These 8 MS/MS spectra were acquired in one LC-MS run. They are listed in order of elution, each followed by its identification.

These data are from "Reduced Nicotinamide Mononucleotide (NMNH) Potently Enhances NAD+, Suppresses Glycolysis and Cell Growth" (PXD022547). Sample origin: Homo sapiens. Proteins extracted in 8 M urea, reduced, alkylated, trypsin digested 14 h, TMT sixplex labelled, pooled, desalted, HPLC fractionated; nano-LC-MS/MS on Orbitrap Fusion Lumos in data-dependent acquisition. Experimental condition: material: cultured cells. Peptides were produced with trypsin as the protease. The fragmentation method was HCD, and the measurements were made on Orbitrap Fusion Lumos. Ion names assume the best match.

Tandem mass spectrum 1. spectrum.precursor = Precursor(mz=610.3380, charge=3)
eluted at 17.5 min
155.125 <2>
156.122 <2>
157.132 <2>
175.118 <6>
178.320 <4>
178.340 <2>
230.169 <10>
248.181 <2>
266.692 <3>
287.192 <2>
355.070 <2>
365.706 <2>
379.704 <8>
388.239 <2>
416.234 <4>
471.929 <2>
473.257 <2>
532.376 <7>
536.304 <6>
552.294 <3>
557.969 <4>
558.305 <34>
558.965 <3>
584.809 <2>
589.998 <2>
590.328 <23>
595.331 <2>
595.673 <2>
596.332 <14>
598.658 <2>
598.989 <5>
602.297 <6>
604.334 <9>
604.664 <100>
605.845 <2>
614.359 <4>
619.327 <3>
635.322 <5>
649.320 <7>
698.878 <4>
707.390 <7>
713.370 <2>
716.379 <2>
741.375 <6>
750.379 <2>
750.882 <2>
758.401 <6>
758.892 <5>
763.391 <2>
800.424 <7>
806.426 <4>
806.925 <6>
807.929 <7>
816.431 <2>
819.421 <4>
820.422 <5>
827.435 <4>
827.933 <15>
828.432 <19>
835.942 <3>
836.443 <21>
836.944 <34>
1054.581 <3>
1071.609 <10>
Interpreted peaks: 175.12 (y1); 230.17 (whole tag); 266.69 (y2++); 287.19 (b1); 379.70 (b5++); 388.24 (y4++); 416.23 (b2); 471.93 (y10+++); 473.26 (b3); 532.38 (y2); 536.30 (y7++); 602.30 (b4); 604.33 (precursor-H2O+++); 604.66 (precursor-NH3+++); 605.85 (y8-NH3++); 614.36 (y8++); 649.32 (b10++); 698.88 (y10-NH3++); 707.39 (y10++); 741.38 (b5-NH3); 758.40 (b5); 763.39 (y11-NH3++); 1054.58 (y7-NH3); 1071.61 (y7)
Candidate: (tmt)-GEGERPAQNEK(tmt)R
Estimated probability: 0.99
Elemental formula: C70[13C]8H131N23[15N]2O25 | Error: -1.9 ppm | Protein: Heterogeneous nuclear ribonucleoprotein M (HNRNPM, P52272)

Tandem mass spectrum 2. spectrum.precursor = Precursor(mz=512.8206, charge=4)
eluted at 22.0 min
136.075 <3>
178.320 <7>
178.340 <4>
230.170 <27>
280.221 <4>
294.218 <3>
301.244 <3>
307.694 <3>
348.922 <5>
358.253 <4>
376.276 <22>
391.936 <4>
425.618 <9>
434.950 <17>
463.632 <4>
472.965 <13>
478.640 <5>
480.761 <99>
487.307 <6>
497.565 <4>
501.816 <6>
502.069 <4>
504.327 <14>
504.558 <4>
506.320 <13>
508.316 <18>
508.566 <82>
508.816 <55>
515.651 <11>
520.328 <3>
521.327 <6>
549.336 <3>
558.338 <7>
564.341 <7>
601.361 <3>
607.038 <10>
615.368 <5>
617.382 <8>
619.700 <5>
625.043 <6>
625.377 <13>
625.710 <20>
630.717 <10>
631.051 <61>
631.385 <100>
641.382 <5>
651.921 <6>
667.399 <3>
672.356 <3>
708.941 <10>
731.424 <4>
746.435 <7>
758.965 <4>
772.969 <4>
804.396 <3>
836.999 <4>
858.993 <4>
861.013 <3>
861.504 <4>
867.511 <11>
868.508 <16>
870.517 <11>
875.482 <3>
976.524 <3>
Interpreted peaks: 230.17 (whole tag); 294.22 (b1++); 358.25 (b2++); 376.28 (y1); 391.94 (b4+++); 434.95 (b5+++); 472.97 (b6+++); 487.31 (y2-NH3); 504.33 (y2); 508.32 (precursor-H2O++++); 508.57 (precursor-NH3++++); 508.82 (precursor-NH3++++ iso1); 515.65 (b7+++); 558.34 (b8+++); 615.37 (y3-NH3); 651.92 (b5++); 667.40 (y7++); 708.94 (b6++); 731.42 (y8++); 746.44 (y4); 772.97 (b7++); 837.00 (b8++); 875.48 (y5); 976.52 (y6)
Candidate: (tmt)-K(tmt)QK(tmt)TENQQK(tmt)
Estimated probability: 0.99
Elemental formula: C78[13C]16H162N20[15N]4O25 | Error: -1.4 ppm | Protein: Bifunctional 3'-phosphoadenosine 5'-phosphosulfate synthase 2 (PAPSS2, O95340)

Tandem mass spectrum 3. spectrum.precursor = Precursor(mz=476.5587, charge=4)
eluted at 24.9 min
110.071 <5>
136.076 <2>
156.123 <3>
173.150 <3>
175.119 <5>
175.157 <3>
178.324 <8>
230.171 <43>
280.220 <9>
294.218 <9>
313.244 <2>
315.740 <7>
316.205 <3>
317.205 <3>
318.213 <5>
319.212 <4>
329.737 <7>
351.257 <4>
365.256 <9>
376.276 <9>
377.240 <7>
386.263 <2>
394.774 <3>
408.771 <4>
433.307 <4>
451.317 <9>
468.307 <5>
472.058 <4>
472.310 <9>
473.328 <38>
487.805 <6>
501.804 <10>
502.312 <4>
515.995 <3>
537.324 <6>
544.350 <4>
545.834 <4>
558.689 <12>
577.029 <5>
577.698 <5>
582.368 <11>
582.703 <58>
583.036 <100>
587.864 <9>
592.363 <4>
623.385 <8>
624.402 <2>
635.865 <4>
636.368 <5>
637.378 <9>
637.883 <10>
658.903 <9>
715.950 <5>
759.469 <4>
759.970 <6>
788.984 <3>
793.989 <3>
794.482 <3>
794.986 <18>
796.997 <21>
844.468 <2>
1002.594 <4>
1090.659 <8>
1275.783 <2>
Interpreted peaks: 230.17 (whole tag); 294.22 (b1++); 329.74 (b2++); 365.26 (b3++); 376.28 (y1); 408.77 (b4++); 451.32 (y4++); 472.06 (precursor-H2O++++); 473.33 (y2); 501.80 (b6++); 537.32 (b7++); 544.35 (y6++); 587.86 (y7++); 623.39 (y8++); 658.90 (y9++); 715.95 (b8++); 1002.59 (b6)
Candidate: (tmt)-K(tmt)AASGEAK(tmt)PK(tmt)
Estimated probability: 0.99
Elemental formula: C74[13C]16H155N17[15N]4O22 | Error: -0.9 ppm

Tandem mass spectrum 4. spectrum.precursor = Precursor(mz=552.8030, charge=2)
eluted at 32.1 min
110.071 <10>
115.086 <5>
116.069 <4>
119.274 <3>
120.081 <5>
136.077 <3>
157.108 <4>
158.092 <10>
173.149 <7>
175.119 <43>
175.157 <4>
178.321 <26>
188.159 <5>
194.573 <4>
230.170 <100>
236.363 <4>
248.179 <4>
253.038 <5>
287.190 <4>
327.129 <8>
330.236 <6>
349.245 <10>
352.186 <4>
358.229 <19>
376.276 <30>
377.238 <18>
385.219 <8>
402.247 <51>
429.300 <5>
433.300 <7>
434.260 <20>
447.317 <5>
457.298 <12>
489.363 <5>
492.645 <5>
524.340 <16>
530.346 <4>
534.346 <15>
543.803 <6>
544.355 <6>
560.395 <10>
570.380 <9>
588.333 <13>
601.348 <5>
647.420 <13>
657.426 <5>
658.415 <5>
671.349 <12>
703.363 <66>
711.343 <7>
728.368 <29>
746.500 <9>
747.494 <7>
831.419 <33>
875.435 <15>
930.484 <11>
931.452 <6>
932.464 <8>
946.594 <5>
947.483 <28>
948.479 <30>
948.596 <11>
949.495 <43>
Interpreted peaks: 120.08 (imm F); 157.11 (y1-H2O); 158.09 (y1-NH3); 175.12 (y1); 230.17 (whole tag); 327.13 (int. GPGD); 349.25 (a1); 377.24 (b1); 385.22 (y3-NH3); 402.25 (y3); 434.26 (b2); 543.80 (precursor-H2O++); 588.33 (b4); 671.35 (y6); 703.36 (b5); 711.34 (y7-NH3); 728.37 (y7); 831.42 (b6); 930.48 (b7)
Candidate: (tmt)-FGPGDQVR
Estimated probability: 0.99
Elemental formula: C46[13C]4H78N13[15N]O14 | Error: -1.1 ppm | Protein: Arf-GAP with coiled-coil, ANK repeat and PH domain-containing protein 2 (ACAP2, Q15057)

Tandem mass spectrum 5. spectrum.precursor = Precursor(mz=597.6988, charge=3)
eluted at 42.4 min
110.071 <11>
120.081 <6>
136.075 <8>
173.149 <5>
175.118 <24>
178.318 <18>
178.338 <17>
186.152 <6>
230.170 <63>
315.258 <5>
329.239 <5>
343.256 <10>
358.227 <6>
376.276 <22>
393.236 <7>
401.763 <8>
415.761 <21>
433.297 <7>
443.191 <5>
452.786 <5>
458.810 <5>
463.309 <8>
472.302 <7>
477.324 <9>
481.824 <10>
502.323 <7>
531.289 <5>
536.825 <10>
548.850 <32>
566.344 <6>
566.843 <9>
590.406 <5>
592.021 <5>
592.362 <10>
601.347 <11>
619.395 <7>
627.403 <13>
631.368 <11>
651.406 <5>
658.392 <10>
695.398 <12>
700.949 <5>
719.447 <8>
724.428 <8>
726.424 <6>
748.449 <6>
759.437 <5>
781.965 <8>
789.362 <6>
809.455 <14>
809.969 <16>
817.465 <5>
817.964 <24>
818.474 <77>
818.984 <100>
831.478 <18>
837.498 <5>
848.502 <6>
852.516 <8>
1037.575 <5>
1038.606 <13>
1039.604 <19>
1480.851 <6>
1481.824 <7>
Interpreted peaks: 230.17 (whole tag); 376.28 (y1); 415.76 (b3++); 472.30 (b4++); 477.32 (y2); 536.83 (b5++); 590.41 (y3); 592.02 (precursor-NH3+++); 601.35 (b6++); 719.45 (y4); 848.50 (y5)
Candidate: (tmt)-NK(tmt)EIEELTK(tmt)
Estimated probability: 0.99
Elemental formula: C71[13C]12H142N15[15N]3O24 | Error: -0.7 ppm | Protein: Transforming acidic coiled-coil-containing protein 2 (TACC2, O95359)

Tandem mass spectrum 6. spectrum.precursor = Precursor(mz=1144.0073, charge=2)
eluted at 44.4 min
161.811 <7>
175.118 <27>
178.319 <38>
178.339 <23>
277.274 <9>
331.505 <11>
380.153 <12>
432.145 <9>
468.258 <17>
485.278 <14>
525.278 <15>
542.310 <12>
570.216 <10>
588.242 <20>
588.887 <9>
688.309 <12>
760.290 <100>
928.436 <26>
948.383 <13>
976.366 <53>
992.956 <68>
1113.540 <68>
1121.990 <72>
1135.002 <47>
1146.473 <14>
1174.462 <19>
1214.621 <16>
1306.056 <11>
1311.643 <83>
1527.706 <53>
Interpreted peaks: 175.12 (y1); 432.15 (b3); 468.26 (y5-NH3); 485.28 (y5); 525.28 (y6-NH3); 588.24 (b4); 760.29 (b6); 928.44 (y19++); 976.37 (b8); 992.96 (y20++); 1113.54 (y12); 1135.00 (precursor-H2O++); 1146.47 (a10); 1174.46 (b10); 1311.64 (y14); 1527.71 (y16)
Candidate: (ac)-MEERGDSEPTPGC(cam)SGLGPGGVR
Estimated probability: 0.90
Elemental formula: C91H147N29O36S2 | Error: -0.2 ppm | Protein: tRNA-splicing endonuclease subunit Sen15 (TSEN15, Q8WW01)

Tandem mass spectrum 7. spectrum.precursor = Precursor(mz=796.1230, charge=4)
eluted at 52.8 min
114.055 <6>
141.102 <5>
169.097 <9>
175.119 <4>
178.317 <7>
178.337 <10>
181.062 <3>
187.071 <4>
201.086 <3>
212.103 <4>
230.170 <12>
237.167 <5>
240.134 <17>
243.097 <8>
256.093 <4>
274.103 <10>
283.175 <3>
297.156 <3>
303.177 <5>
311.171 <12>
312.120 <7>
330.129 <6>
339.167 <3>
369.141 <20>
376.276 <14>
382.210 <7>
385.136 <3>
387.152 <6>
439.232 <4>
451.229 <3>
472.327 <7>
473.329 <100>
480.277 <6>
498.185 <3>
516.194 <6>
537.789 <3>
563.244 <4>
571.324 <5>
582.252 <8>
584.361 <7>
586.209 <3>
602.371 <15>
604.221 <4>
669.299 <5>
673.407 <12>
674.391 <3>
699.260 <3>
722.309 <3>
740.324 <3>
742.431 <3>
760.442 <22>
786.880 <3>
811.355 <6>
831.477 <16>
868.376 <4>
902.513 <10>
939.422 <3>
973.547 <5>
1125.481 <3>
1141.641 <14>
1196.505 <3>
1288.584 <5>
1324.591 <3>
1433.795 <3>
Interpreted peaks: 114.06 (b1); 141.10 (int. AP-CO); 169.10 (int. AP); 187.07 (int. GE); 201.09 (int. AE); 212.10 (int. GGP); 230.17 (whole tag); 237.17 (y2++); 240.13 (int. APA); 243.10 (b2); 256.09 (int. ESG-H2O); 274.10 (int. ESG); 297.16 (int. AGAP); 311.17 (int. APAA); 312.12 (b3-H2O); 330.13 (b3); 339.17 (int. PPGS); 369.14 (b4-H2O); 376.28 (y1); 382.21 (int. PAAAA); 387.15 (b4); 473.33 (y2); 498.19 (b5-H2O); 516.19 (b5); 571.32 (y10++); 582.25 (int. PPGSQD); 584.36 (y3-H2O); 602.37 (y3); 673.41 (y4); 699.26 (b8-H2O); 742.43 (y5-H2O); 760.44 (y5); 831.48 (y6); 902.51 (y7); 973.55 (y8); 1141.64 (y10)
Candidate: (ac)-AESGESGGPPGSQDSAAGAEGAGAPAAAASAEPK(tmt)
Estimated probability: 0.90
Elemental formula: C127[13C]4H206N37[15N]O54 | Error: -0.5 ppm | Protein: Ubiquilin-1 (UBQLN1, Q9UMX0)

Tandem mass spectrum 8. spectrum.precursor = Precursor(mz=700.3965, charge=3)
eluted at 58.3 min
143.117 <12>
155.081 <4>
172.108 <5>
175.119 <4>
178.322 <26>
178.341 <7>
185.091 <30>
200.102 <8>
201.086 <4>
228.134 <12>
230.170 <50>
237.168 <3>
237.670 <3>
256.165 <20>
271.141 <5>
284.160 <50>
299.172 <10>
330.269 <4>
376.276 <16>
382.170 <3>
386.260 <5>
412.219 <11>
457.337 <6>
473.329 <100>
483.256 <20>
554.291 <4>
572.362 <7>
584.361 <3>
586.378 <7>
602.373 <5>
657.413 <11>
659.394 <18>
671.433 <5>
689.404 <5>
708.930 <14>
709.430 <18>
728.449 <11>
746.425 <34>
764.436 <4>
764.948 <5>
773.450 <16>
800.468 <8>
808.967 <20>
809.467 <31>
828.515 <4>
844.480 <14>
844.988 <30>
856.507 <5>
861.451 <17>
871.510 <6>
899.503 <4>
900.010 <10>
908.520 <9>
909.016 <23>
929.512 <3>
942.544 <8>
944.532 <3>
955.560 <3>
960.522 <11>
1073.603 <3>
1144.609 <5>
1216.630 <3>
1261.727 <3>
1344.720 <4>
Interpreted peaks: 172.11 (int. QA-CO); 185.09 (b2); 200.10 (int. QA); 201.09 (int. AE); 228.13 (int. VQ); 230.17 (whole tag); 237.17 (y2++); 256.17 (a3); 271.14 (int. QAA); 284.16 (b3); 299.17 (int. AVQ); 376.28 (y1); 412.22 (b4); 457.34 (int. VK(tmt)); 473.33 (y2); 483.26 (b5); 554.29 (b6); 572.36 (int. K(tmt)VD); 584.36 (y3-H2O); 586.38 (int. EVK(tmt)); 602.37 (y3); 657.41 (int. AEVK(tmt)); 659.39 (y8++); 671.43 (int. VK(tmt)VD); 689.40 (y4); 708.93 (y9++); 709.43 (y9++ iso1); 746.43 (y5); 764.44 (y10-H2O++); 773.45 (y10++); 808.97 (y11++); 809.47 (y11++ iso1); 844.48 (y12++); 861.45 (y6); 899.50 (y13-H2O++); 900.01 (y13-NH3++); 908.52 (y13++); 960.52 (y7)
Candidate: (ac)-AAVQAAEVK(tmt)VDGSEPK(tmt)
Estimated probability: 0.99
Elemental formula: C86[13C]8H157N21[15N]2O30 | Error: +0.0 ppm | Protein: Lysine--tRNA ligase (KARS1, Q15046)